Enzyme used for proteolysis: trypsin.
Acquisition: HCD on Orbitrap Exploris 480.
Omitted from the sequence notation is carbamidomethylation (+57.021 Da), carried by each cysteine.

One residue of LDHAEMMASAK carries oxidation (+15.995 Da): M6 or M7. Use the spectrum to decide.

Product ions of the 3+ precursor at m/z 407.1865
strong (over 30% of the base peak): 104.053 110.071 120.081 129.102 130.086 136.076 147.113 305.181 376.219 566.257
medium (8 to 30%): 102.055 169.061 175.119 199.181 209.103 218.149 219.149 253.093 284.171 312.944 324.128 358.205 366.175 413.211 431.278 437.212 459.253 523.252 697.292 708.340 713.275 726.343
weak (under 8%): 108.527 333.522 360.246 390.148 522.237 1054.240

The modification must be on M7, not on M6, to fit y5 at 523.252 and b6 at 697.292. M7 is the modified position, so the peptide reads LDHAEMM(ox)ASAK.

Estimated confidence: 99%
Peak assignments: 102.055: imm. E, 104.053: imm. M, 110.071: imm. H, 129.102: y1-H2O, 130.086: y1-NH3, 147.113: y1, 209.103: internal HA, 218.149: y2, 253.093: internal DH, 305.181: y3, 324.128: internal DHA, 358.205: y4-H2O, 366.175: b3, 376.219: y4, 437.212: b4, 459.253: y5-CH4SO, 523.252: y5, 566.257: b5, 697.292: b6